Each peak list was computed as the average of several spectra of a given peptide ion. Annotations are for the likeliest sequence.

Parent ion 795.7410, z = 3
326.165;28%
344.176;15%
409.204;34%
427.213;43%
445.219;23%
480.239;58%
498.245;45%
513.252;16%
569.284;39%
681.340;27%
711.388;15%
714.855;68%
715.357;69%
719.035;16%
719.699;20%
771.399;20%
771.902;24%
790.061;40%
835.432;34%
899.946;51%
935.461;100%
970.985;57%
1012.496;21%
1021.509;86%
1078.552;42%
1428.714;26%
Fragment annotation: 326.165 (b3-18) | 344.176 (b3) | 427.213 (b4-18) | 445.219 (b4) | 498.245 (b5-18) | 569.284 (b6-18) | 681.340 (y17^3+) | 711.388 (y5) | 714.855 (y11^2+) | 715.357 (y11^2+ isotope) | 719.035 (y18^3+) | 771.399 (y12^2+) | 771.902 (y12^2+ isotope) | 790.061 (parent-17^3+) | 835.432 (y13^2+) | 899.946 (y14^2+) | 935.461 (y15^2+) | 970.985 (y16^2+) | 1012.496 (y17-18^2+) | 1021.509 (y17^2+) | 1428.714 (y11)
Matches:
- ETLTAAEQIPYSEIQQHIWK 0.90
Modified residues: none; Calculated mass: 2384.2012 Da; Share of listed intensity explained: 83%

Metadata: The sample comes from Zea mays. Fragmentation = CID.